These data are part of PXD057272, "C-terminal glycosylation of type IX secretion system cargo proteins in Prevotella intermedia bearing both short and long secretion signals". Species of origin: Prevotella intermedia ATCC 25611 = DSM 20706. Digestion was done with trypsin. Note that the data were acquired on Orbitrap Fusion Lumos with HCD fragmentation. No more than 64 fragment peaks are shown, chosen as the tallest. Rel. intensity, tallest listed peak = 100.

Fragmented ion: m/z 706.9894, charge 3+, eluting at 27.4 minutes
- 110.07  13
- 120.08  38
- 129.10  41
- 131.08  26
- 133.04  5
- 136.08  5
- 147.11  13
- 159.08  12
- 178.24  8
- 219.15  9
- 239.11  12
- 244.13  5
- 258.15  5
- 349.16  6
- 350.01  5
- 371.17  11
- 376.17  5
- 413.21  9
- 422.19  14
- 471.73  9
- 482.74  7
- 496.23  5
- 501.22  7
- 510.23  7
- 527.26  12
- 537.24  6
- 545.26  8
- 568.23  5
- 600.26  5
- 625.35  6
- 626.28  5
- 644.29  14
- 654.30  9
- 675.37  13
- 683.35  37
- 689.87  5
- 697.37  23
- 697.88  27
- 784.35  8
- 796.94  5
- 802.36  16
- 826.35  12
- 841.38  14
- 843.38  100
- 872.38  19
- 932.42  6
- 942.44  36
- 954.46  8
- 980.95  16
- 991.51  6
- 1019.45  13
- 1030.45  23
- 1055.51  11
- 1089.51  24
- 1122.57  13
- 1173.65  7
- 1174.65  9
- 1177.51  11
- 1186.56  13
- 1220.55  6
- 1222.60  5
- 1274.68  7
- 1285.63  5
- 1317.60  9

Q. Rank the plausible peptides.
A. SAPSKDDTPMFVC[+57.0215]GVNHEK (confidence 99%)

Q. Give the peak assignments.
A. H immonium = 110.07, F immonium = 120.08, y1-H2O+ = 129.10, a2+ = 131.08, C(cam) immonium = 133.04, y1+ = 147.11, b2+ = 159.08, int(KD) = 244.13, y2-H2O+ = 258.15, int(PMF) = 376.17, y3+ = 413.21, y7++ = 422.19, y8++ = 471.73, y4-NH3+ = 510.23, y4+ = 527.26, y9++ = 545.26, int(PSKDDT) = 644.29, y17+++ = 654.30, y6+ = 683.35, b8-H2O+ = 784.35, b8+ = 802.36, y7-NH3+ = 826.35, y7+ = 843.38, y16++ = 932.42, y8+ = 942.44, y17++ = 980.95, b10+ = 1030.45, y9+ = 1089.51, b11+ = 1177.51, y10+ = 1220.55, y11+ = 1317.60